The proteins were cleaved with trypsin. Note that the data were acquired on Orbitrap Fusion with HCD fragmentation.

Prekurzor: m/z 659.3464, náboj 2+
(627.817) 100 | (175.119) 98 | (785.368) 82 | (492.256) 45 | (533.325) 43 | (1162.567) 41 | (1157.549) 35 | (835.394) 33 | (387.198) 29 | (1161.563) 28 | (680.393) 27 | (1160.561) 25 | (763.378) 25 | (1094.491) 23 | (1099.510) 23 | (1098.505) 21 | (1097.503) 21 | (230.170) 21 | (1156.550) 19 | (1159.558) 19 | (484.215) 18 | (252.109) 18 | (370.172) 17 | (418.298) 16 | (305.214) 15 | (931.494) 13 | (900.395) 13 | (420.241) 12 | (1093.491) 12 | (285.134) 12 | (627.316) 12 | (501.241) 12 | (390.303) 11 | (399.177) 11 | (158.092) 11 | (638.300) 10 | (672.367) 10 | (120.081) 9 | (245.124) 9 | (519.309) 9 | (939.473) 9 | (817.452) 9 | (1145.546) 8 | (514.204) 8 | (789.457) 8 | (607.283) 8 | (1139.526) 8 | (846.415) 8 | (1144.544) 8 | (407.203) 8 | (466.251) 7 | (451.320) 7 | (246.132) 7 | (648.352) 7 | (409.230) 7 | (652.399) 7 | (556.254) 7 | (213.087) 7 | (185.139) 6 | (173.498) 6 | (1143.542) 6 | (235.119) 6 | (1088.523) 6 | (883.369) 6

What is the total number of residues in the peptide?
The peptide is 8 residues long.

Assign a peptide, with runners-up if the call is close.
[+304.2071]-IDFHNPDR [99%]

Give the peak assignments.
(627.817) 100 [unassigned] | (175.119) 98 [y1] | (785.368) 82 [y6] | (492.256) 45 [unassigned] | (533.325) 43 [b2] | (1162.567) 41 [unassigned] | (1157.549) 35 [unassigned] | (835.394) 33 [unassigned] | (387.198) 29 [y3] | (1161.563) 28 [unassigned] | (680.393) 27 [b3] | (1160.561) 25 [unassigned] | (763.378) 25 [unassigned] | (1094.491) 23 [unassigned] | (1099.510) 23 [unassigned] | (1098.505) 21 [unassigned] | (1097.503) 21 [unassigned] | (230.170) 21 [unassigned] | (1156.550) 19 [unassigned] | (1159.558) 19 [unassigned] | (484.215) 18 [y4-NH3] | (252.109) 18 [unassigned] | (370.172) 17 [y3-NH3] | (418.298) 16 [b1] | (305.214) 15 [tag ion] | (931.494) 13 [b5] | (900.395) 13 [y7] | (420.241) 12 [unassigned] | (1093.491) 12 [unassigned] | (285.134) 12 [unassigned] | (627.316) 12 [unassigned] | (501.241) 12 [y4] | (390.303) 11 [a1] | (399.177) 11 [int. FHN] | (158.092) 11 [y1-NH3] | (638.300) 10 [y5] | (672.367) 10 [unassigned] | (120.081) 9 [immonium F] | (245.124) 9 [unassigned] | (519.309) 9 [unassigned] | (939.473) 9 [unassigned] | (817.452) 9 [b4] | (1145.546) 8 [unassigned] | (514.204) 8 [int. DFHN] | (789.457) 8 [a4] | (607.283) 8 [unassigned] | (1139.526) 8 [unassigned] | (846.415) 8 [unassigned] | (1144.544) 8 [unassigned] | (407.203) 8 [unassigned] | (466.251) 7 [b5^2] | (451.320) 7 [unassigned] | (246.132) 7 [unassigned] | (648.352) 7 [unassigned] | (409.230) 7 [b4^2] | (652.399) 7 [a3] | (556.254) 7 [unassigned] | (213.087) 7 [unassigned] | (185.139) 6 [unassigned] | (173.498) 6 [unassigned] | (1143.542) 6 [unassigned] | (235.119) 6 [unassigned] | (1088.523) 6 [unassigned] | (883.369) 6 [y7-NH3]

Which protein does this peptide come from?
Guanine nucleotide-binding protein G(z) subunit alpha (Gnaz, P19627), residues 93 to 100.

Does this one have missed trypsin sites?
The peptide contains none.

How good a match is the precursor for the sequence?
That is an error of -1.2 ppm, since the calculated m/z is 659.3472.

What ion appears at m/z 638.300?
The peak at m/z 638.300 belongs to y5, i.e. the last 5 residues (HNPDR), charge 1+.